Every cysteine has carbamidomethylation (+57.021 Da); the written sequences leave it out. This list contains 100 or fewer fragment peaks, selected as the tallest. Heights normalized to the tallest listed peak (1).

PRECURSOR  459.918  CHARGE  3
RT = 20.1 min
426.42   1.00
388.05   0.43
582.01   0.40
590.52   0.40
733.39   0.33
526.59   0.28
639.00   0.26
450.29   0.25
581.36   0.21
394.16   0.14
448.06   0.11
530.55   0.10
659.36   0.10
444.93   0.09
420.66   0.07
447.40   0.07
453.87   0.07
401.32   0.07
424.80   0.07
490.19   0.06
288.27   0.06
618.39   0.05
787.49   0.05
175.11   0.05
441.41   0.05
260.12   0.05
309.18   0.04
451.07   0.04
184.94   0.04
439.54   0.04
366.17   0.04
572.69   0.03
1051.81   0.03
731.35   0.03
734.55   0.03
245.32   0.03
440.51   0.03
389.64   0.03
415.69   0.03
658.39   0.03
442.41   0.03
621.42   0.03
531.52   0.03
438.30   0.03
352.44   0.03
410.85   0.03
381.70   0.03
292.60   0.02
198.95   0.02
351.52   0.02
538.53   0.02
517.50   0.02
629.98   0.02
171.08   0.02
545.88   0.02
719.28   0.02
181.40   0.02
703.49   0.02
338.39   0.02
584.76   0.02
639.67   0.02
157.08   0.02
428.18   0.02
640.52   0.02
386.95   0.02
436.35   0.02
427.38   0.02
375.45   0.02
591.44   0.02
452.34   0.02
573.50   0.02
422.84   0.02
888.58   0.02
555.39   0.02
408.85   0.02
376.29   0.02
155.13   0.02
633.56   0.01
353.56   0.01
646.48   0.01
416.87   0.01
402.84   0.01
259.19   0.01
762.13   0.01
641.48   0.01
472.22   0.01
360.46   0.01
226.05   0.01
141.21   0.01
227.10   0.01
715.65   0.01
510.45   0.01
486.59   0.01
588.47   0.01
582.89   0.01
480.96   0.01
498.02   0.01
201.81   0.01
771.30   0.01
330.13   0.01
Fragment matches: 157.08 y1-H2O | 171.08 a2 | 175.11 y1 | 288.27 y2 | 309.18 b3-H2O | 388.05 y9-H2O^3+ | 394.16 y6^2+ or y9^3+ | 401.32 y3 | 424.80 b7^2+ | 426.42 y10^3+ | 444.93 y7^2+ | 490.19 b4 | 526.59 y8^2+ | 545.88 b9^2+ | 581.36 y9-H2O^2+ | 590.52 y9^2+ | 639.00 y10^2+ | 659.36 y5 | 787.49 y6
Proposed sequence: TPQYTKEELIR
Match probability: 99%
Close rivals: none
Chemical formula: C61H100N16O20 | Calculated monoisotopic mass: 1376.7300 Da | Protein: Ferredoxin-dependent glutamate synthase 1 (gltB_2, A0A136WEB2) | Residues: 457-467 | Organism: Anaerotignum neopropionicum | Neutral mass: 1376.732 Da | Order not fixed by the main ion series: none

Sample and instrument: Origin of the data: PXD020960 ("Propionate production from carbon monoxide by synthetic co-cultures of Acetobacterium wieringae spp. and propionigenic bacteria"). The study's record names Acetobacterium wieringae and Anaerotignum neopropionicum DSM 3847. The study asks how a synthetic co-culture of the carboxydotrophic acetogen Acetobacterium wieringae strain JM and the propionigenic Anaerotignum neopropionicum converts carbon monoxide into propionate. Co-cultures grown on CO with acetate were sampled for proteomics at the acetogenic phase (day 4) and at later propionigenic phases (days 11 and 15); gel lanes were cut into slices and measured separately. Experimental condition: strain: Acetobacterium wieringae strain JM + Anaerotignum neopropionicum DSM 3847; material: cell pellet; treatment: carbon monoxide with 20 mM acetate; medium: basal medium with 1 mM formate, 0.1 g/L yeast extract, 20 mM acetate, CO/N2/CO2 (50:30:20) headspace; time: day 15; extract: SDS lysate, in-gel trypsin digest; fraction: gel slice 1. The protease here was trypsin. The instrument in this experiment was LTQ Orbitrap; ions were fragmented by CID. Fragment masses are of low resolution, good to about 0.5 m/z.